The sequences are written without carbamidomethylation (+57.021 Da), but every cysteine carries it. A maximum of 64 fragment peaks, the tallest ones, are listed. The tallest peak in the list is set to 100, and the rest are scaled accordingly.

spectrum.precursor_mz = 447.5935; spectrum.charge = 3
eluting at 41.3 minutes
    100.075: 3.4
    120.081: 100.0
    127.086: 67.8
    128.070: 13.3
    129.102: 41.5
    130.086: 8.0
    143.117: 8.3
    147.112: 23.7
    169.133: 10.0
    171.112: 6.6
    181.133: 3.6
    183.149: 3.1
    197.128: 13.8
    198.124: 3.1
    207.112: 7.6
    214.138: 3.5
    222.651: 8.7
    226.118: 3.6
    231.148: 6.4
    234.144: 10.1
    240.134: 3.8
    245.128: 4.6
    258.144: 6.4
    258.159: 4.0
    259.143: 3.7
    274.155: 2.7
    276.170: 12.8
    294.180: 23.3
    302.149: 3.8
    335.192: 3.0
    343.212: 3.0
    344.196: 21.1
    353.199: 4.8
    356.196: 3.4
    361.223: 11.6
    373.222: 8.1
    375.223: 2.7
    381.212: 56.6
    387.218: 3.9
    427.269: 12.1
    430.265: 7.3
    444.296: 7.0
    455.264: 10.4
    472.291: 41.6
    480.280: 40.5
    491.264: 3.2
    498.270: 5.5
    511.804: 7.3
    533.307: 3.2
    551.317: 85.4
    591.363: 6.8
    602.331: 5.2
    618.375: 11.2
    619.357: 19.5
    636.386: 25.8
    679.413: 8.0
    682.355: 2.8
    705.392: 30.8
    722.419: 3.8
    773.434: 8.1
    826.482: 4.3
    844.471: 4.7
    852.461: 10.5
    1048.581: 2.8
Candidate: KFPVFK(carb)AVSFK [0.99]
Modifications: carbamylation on K6
Chemical formula: C67H101N15O14
Cleavages seen: 9 of 10
Species: Homo sapiens
Precursor neutral mass: 1339.759 Da
Matched peaks:
imm(F) 120.081
y5 551.317
y3 381.212
b4 472.291
y1-H2O 129.102
y4 480.280
y6-NH3 705.392
y1 147.112
y2 294.180
internal FPV 344.196
b5 619.357
internal PV 197.128
b2 276.170
y7-NH3 852.461
b4-NH3 455.264
internal PV-CO 169.133
internal AV-CO 143.117
b6-NH3 773.434
b3 373.222
y1-NH3 130.086
a4 444.296
a5 591.363
internal AV 171.112
internal AVS 258.144
b5-NH3 602.331
y6-NH3²⁺ 353.199
b7-NH3 844.471
internal FP 245.128
b2-H2O 258.159
b6-NH3²⁺ 387.218
y6 722.419
internal AVS-H2O 240.134
b2-NH3 259.143
b3-NH3 356.196
internal FPVF 491.264
y9²⁺ 533.307
y9-NH3 1048.581

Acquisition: Source organism: Homo sapiens. The sample: clinical group: histologically normal; time: adult; material: esophagus; extract: SDS-PAGE gel protein fractionation; method: gel fractionation, LTQ Orbitrap Velos; fraction: 01. Proteins were subjected to digestion with trypsin. Precursors were fragmented using HCD.